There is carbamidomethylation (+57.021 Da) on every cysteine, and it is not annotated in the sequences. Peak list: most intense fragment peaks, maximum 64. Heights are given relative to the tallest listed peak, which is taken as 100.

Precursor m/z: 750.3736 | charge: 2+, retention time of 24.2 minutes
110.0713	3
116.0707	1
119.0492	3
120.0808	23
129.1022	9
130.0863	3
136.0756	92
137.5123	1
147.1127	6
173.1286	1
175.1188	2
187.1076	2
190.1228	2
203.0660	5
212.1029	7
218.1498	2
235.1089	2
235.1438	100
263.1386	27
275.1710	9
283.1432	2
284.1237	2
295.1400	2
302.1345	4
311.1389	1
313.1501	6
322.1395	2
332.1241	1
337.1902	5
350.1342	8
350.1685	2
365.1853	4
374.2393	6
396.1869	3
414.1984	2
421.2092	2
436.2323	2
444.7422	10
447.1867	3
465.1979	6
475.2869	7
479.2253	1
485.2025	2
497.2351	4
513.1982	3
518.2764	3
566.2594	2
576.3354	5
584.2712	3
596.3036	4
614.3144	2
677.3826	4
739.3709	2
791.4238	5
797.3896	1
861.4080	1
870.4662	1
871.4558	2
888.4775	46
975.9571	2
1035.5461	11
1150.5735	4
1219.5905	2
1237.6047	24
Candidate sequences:
  YVSDFPNTTTVGAK - 99%
Chemical formula: C67H102N16O23; Precursor mass error: +1.5 ppm; Bonds covered: 12 of 13; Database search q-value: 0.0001; Protein match: D-3-phosphoglycerate dehydrogenase (pdxB, C7GAG3); Observed mass: 1498.733 Da; Order taken from the database: Y1-V2
Fragment annotation:
147.1127 y1
218.1498 y2
275.1710 y3
374.2393 y4
475.2869 y5
576.3354 y6
677.3826 y7
791.4238 y8
888.4775 y9
444.7422 y9²⁺
1035.5461 y10
518.2764 y10²⁺
1150.5735 y11
1237.6047 y12
263.1386 b2
350.1685 b3
465.1979 b4
129.1022 y1-H2O
130.0863 y1-NH3
870.4662 y9-H2O
871.4558 y9-NH3
436.2323 y9-NH3²⁺
1219.5905 y12-H2O
447.1867 b4-H2O
235.1438 a2
187.1076 internal VS
203.0660 internal SD
212.1029 internal PN
284.1237 internal VSD-H2O
295.1400 internal PNT-H2O
302.1345 internal VSD
313.1501 internal PNT
332.1241 internal SDF-H2O
350.1342 internal SDF
414.1984 internal PNTT
614.3144 internal PNTTTV
120.0808 immonium F
136.0756 immonium Y

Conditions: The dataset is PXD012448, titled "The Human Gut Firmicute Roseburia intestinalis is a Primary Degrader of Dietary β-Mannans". The sample analysed here came from Roseburia intestinalis L1-82. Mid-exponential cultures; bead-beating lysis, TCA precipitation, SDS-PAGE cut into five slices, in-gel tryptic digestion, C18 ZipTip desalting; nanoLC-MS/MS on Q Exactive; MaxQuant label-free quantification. Sample details: strain: L1-82; genome: PRJNA30005; medium: YCFA with 0.5% glucose; time: mid-exponential phase. The digestion used trypsin. Instrument: Q Exactive; fragmentation: HCD.